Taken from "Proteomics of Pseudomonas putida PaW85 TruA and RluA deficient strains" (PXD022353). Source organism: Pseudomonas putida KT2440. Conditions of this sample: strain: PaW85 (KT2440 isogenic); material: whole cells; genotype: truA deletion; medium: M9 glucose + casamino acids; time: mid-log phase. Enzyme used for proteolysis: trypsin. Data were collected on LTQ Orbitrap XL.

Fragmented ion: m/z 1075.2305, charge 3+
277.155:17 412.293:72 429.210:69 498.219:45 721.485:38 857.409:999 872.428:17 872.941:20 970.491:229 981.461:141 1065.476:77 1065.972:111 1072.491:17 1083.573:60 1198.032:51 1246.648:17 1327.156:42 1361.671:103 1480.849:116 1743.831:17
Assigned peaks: 857.409 (y8); 429.210 (y8^2+); 970.491 (y9 +I); 1083.573 (y10 +I); 1246.648 (y11 +Y); 1361.671 (y12 +D); 1743.831 (y16); 872.428 (y16^2+); 412.293 (b4); 721.485 (b7 +PVI); 1480.849 (b15); 277.155 (internal-YI); 498.219 (internal-PEGVD)
Sequence: KLGIPVIGVVDTNSSPEGVDYIIPGNDDAIR
Posterior probability: 90%
Explained intensity: 80%
Bonds covered: 8 of 30
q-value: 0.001
Taxon: Pseudomonas putida
Precursor neutral mass: 3222.670 Da